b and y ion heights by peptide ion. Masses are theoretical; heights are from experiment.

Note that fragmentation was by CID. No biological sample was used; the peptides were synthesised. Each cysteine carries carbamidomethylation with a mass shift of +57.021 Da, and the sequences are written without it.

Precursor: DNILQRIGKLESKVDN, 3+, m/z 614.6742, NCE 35
230.077,"0.50" (b2)
238.129,"0.01" (y4^2)
248.088,"0.05" (y2)
343.161,"0.30" (b3)
346.167,"0.01" (y6^2)
347.156,"0.03" (y3)
370.706,"0.04" (b6^2)
402.709,"0.02" (y7^2)
427.248,"0.02" (b7^2)
456.245,"0.11" (b4)
466.756,"0.07" (y8^2)
475.251,"0.04" (y4)
495.267,"0.08" (y9^2)
551.809,"0.04" (y10^2)
562.283,"0.32" (y5)
584.304,"0.05" (b5)
629.859,"0.15" (y11^2)
640.870,"0.12" (b11^2)
684.386,"0.47" (b12^2)
691.326,"0.41" (y6)
693.889,"0.57" (y12^2)
740.405,"0.29" (b6)
748.433,"0.33" (b13^2)
750.431,"1.00" (y13^2)
797.967,"0.80" (b14^2)
804.410,"0.55" (y7)
806.973,"0.65" (y14^2)
853.489,"0.17" (b7)
855.481,"0.50" (b15^2)
863.994,"0.03" (y15^2)
910.510,"0.15" (b8)
932.505,"0.03" (y8)
989.526,"0.06" (y9)
1038.605,"0.06" (b9)
1102.610,"0.01" (y10)
1151.690,"0.01" (b10)
1258.711,"0.01" (y11)
1280.732,"0.01" (b11)
1367.764,"0.01" (b12)
1495.859,"0.01" (b13)

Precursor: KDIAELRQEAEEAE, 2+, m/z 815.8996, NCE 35
244.129,"0.03" (b2)
348.140,"0.01" (y3)
357.213,"0.03" (b3)
428.250,"0.03" (b4)
477.183,"0.01" (y4)
481.215,"0.01" (y8^2)
537.757,"0.01" (y9^2)
542.293,"0.05" (b9^2)
548.220,"0.03" (y5)
557.293,"0.09" (b5)
577.812,"0.09" (b10^2)
602.278,"0.01" (y10^2)
642.333,"0.34" (b11^2)
670.377,"0.06" (b6)
677.262,"0.03" (y6)
694.339,"0.01" (y12^2)
706.854,"0.94" (b12^2)
742.373,"1.00" (b13^2)
751.852,"0.07" (y13^2)
805.321,"0.02" (y7)
826.478,"0.08" (b7)
954.537,"0.07" (b8)
961.422,"0.14" (y8)
1074.506,"0.22" (y9)
1083.579,"0.24" (b9)
1154.616,"0.19" (b10)
1203.549,"0.10" (y10)
1274.586,"0.10" (y11)
1283.659,"0.13" (b11)
1387.670,"0.16" (y12)
1412.702,"0.03" (b12)
1483.739,"0.01" (b13)
1502.697,"0.10" (y13)

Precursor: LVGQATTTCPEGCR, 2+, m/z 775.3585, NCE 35
270.181,"0.01" (b3)
335.150,"0.02" (y2)
392.171,"0.17" (y3)
398.240,"0.08" (b4)
440.176,"0.01" (y7^2)
469.277,"0.12" (b5)
490.700,"0.01" (y8^2)
521.214,"0.03" (y4)
541.224,"0.01" (y9^2)
570.325,"0.07" (b6)
576.742,"0.04" (y10^2)
618.266,"1.00" (y5)
640.772,"0.06" (y11^2)
669.282,"0.57" (y12^2)
671.372,"0.06" (b7)
718.816,"0.07" (y13^2)
772.420,"0.01" (b8)
778.297,"0.03" (y6)
879.345,"0.55" (y7)
932.451,"0.19" (b9)
980.392,"0.57" (y8)
1029.503,"0.01" (b10)
1081.440,"0.73" (y9)
1152.477,"0.46" (y10)
1158.546,"0.08" (b11)
1215.567,"0.01" (b12)
1280.536,"0.01" (y11)
1337.557,"0.12" (y12)
1375.598,"0.02" (b13)

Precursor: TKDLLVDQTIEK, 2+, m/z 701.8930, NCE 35
230.150,"0.22" (b2)
276.155,"0.12" (y2)
345.177,"0.27" (b3)
367.190,"0.01" (y6^2)
389.239,"0.11" (y3)
457.253,"0.03" (b8^2)
458.261,"0.29" (b4)
473.266,"0.02" (y8^2)
490.287,"0.12" (y4)
507.777,"0.02" (b9^2)
529.808,"0.02" (y9^2)
571.345,"0.59" (b5)
587.322,"0.01" (y10^2)
618.346,"0.54" (y5)
628.840,"0.05" (b11^2)
651.369,"0.17" (y11^2)
670.413,"0.63" (b6)
733.373,"0.88" (y6)
785.440,"0.42" (b7)
832.441,"1.00" (y7)
913.499,"0.05" (b8)
945.525,"0.57" (y8)
1014.547,"0.02" (b9)
1058.609,"0.22" (y9)
1127.631,"0.08" (b10)
1173.636,"0.37" (y10)
1256.673,"0.05" (b11)

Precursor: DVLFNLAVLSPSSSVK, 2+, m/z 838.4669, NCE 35
246.181,"0.01" (y2)
328.187,"0.02" (b3)
333.213,"0.01" (y3)
420.245,"0.02" (y4)
452.261,"0.01" (y9^2)
475.255,"0.01" (b4)
507.277,"0.01" (y5)
544.322,"0.01" (y11^2)
589.298,"0.01" (b5)
601.343,"0.01" (y12^2)
604.330,"0.41" (y6)
674.877,"0.02" (y13^2)
691.362,"1.00" (y7)
702.382,"0.10" (b6)
731.419,"0.03" (y14^2)
773.419,"0.09" (b7)
780.953,"0.01" (y15^2)
804.446,"0.42" (y8)
872.488,"0.17" (b8)
903.515,"0.21" (y9)
974.552,"0.21" (y10)
985.572,"0.53" (b9)
1072.604,"0.25" (b10)
1087.636,"0.04" (y11)
1169.656,"0.01" (b11)
1201.679,"0.06" (y12)
1256.688,"0.01" (b12)
1343.721,"0.01" (b13)
1348.747,"0.02" (y13)
1430.753,"0.01" (b14)
1461.831,"0.01" (y14)
1529.821,"0.02" (b15)